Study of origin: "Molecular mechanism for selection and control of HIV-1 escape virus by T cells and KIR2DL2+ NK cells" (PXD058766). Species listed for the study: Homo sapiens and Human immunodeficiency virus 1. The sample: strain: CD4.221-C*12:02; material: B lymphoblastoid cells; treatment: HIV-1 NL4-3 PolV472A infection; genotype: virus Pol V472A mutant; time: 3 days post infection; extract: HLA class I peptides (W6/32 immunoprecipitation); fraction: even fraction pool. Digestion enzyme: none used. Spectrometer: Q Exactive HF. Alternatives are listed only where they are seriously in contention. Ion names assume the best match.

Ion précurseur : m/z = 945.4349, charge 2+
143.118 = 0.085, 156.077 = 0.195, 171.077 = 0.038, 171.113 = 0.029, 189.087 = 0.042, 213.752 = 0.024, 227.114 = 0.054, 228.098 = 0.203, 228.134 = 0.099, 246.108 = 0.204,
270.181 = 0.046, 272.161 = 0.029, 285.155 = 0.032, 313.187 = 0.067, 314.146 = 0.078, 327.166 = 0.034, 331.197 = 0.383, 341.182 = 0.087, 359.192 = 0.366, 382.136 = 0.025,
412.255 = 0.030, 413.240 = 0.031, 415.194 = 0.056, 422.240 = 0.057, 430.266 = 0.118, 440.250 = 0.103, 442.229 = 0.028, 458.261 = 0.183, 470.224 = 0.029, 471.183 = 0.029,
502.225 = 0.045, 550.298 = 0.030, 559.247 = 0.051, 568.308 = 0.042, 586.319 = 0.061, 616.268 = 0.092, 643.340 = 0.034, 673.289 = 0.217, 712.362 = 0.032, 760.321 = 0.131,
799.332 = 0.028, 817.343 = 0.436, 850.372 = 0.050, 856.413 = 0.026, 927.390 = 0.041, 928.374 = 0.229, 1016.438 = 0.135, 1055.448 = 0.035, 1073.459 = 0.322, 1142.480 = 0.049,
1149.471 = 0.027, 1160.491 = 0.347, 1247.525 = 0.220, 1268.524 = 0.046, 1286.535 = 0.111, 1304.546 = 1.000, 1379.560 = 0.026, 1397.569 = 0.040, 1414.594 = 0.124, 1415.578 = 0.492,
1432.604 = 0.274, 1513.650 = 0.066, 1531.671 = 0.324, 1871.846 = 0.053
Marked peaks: 143.118: int. GI-CO, 156.077: y1, 171.077: b2-H2O, 171.113: int. GI, 189.087: b2, 227.114: y2, 228.098: b3-H2O, 228.134: int. VQ, 246.108: b3, 270.181: int. GIV, 272.161: int. TGI, 285.155: int. VQG, 314.146: y3, 331.197: a4, 341.182: b4-H2O, 359.192: b4, 415.194: y4, 430.266: a5, 440.250: b5-H2O, 458.261: b5, 502.225: y5, 559.247: y6, 568.308: b6-H2O, 586.319: b6, 616.268: y7, 643.340: b7, 673.289: y8, 712.362: b8-H2O, 760.321: y9, 799.332: y10-H2O, 817.343: y10, 856.413: b10-H2O, 927.390: y11-H2O, 928.374: y11-NH3, 1016.438: y12, 1055.448: y13-H2O, 1073.459: y13, 1142.480: y14-H2O, 1160.491: y14, 1247.525: y15, 1286.535: y16-H2O, 1304.546: y16, 1414.594: y17-H2O, 1415.578: y17-NH3, 1432.604: y17, 1513.650: y18-H2O, 1531.671: y18
Proposed sequence: STGIVQGSSGAQGSGGGSTSAH [0.99]
Formula: C73H120N26O33
Mass error: +2.2 ppm
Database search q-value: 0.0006
Protein match: Histone-arginine methyltransferase CARM1 (CARM1, Q86X55)
Taxon: Homo sapiens
Precursor neutral mass: 1888.855 Da